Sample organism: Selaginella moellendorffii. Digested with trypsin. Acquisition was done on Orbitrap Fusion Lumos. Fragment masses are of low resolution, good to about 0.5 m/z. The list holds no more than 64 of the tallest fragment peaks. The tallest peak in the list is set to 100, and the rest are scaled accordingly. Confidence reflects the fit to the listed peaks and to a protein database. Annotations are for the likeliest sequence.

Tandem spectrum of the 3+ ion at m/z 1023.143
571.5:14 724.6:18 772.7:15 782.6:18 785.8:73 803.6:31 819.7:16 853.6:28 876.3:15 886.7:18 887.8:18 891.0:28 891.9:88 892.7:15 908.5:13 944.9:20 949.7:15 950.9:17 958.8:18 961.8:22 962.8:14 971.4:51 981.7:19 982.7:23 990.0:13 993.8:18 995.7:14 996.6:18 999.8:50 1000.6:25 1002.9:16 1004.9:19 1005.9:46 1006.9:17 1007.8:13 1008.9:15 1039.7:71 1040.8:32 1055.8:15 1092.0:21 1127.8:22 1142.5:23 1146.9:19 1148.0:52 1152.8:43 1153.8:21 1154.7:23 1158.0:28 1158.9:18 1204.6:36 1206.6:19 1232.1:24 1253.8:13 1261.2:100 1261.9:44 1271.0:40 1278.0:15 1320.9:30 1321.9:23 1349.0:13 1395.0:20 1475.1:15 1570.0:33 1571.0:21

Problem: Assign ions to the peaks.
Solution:
782.6,y6
785.8,b7
819.7,y14^2
853.6,y7
876.3,y15^2
886.7,b8
949.7,b16-H2O^2
958.8,b16^2
971.4,y16^2
981.7,b9-H2O
982.7,y8 or b9-NH3
999.8,b9
1000.6,b9 isotope
1039.7,y9
1040.8,y9 isotope
1092.0,y18^2
1127.8,b10
1142.5,y19^2
1152.8,y10
1153.8,y10 isotope
1271.0,y21^2
1395.0,y12

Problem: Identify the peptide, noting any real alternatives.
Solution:
  IEDAVEQTIQW[+3.9949]LDQNQLGEADEFEDK | 85%

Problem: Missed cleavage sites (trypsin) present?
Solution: None present.

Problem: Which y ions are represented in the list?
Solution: y6, y7, y9, y10, y12, y14, y15, y16, y18, y19 and y21.